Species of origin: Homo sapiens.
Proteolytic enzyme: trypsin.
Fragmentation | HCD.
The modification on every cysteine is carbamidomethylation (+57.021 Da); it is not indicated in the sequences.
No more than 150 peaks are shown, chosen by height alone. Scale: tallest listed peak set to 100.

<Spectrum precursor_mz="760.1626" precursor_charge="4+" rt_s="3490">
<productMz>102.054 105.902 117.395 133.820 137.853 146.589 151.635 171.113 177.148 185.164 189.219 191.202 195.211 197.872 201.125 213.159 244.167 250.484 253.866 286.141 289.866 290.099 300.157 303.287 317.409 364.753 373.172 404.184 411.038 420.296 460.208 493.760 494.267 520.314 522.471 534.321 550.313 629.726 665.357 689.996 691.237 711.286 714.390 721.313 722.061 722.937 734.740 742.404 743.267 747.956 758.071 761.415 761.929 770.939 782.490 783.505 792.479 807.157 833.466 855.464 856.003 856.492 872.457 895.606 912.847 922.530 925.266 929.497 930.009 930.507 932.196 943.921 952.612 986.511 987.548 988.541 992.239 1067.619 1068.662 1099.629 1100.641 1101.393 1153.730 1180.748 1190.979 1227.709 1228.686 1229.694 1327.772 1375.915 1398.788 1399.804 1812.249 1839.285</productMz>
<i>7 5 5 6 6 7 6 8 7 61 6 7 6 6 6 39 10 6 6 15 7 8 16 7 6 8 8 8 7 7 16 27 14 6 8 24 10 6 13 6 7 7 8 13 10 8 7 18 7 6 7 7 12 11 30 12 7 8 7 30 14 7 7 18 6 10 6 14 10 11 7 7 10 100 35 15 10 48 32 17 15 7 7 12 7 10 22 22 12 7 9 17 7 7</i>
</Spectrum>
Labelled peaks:
102.054: E immonium
185.164: a2
213.159: b2
244.167: y2
286.141: internal LGD
290.099: internal SSD
300.157: internal DLA
373.172: internal SDVA
493.760: y8^2+
534.321: b11^2+
550.313: y9^2+
742.404: y6
761.929: b16-H2O^2+
782.490: b8
952.612: b10
986.511: y8
1067.619: b11
Potential peptides:
1. LVVSRGGLLGDLASSDVAVELPFTLM[Oxidation]HPK [90%]
Molecular formula: C136H225N35O41S; Calculated mass: 3036.6318 Da; Precursor error: -3.5 ppm; Explained intensity: 37%; Bond coverage: 8 of 28; From protein: Beta-arrestin-1 (ARRB1, P49407); Organism: Homo sapiens; Precursor neutral mass: 3036.621 Da; Order taken from the database: L1-V2, V3-L8, L9-G10, L12-E20, P22-F23, T24-H27, P28-K29